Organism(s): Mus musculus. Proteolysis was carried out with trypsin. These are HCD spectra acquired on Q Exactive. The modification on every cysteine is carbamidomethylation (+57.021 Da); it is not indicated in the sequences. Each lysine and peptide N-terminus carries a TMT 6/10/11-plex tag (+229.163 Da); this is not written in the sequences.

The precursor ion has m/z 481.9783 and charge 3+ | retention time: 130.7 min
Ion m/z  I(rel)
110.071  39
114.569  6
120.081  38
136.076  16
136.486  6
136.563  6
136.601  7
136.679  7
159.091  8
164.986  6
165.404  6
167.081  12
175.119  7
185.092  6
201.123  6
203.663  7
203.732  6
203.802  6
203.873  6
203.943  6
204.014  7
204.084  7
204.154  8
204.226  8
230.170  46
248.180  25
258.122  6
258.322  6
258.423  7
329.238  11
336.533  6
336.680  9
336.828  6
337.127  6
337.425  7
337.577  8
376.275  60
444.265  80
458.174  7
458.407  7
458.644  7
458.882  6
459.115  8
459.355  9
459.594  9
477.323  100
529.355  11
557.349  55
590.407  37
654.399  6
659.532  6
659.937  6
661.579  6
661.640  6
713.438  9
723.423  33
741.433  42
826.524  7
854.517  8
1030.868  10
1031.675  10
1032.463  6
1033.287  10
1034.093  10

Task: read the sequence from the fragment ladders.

The neutral mass is 1442.913 Da for the 3+ precursor at m/z 481.9783.

Reading the y ions from the C-terminus, with water plus a proton (19.018) as the start:
y1 376.275: +357.257 = K(+229.16)
y2 477.323: +101.048 = T
y3 590.407: +113.084 = L/I
Gap between the last y ion and the whole peptide (MH+): 853.51 = a gap that this step does not resolve

Starting from a proton (1.007), the b series reads from the N-terminus:
b1 329.238: +328.231 = V with the terminal +229.16
b2 444.265: +115.027 = D
b3 557.349: +113.084 = L/I
b4 654.399: +97.050 = P
b5 741.433: +87.034 = S
b6 854.517: +113.084 = L/I
MH+ - H2O - last b ion: 571.39 = a gap that this step does not resolve

The peptide that matches is VDIPSIITK, with a calculated mass of 1442.911 Da. These steps cannot tell L from I.

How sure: 0.99
What each peak is: {"int PS-H2O": 167.081, "int PS": 185.092, "int SI": 201.123, "whole tag": 230.170, "b1": 329.238, "y1": 376.275, "b2": 444.265, "y2": 477.323, "a3": 529.355, "b3": 557.349, "y3": 590.407, "b4": 654.399, "a5": 713.438, "b5-H2O": 723.423, "b5": 741.433, "a6": 826.524, "b6": 854.517}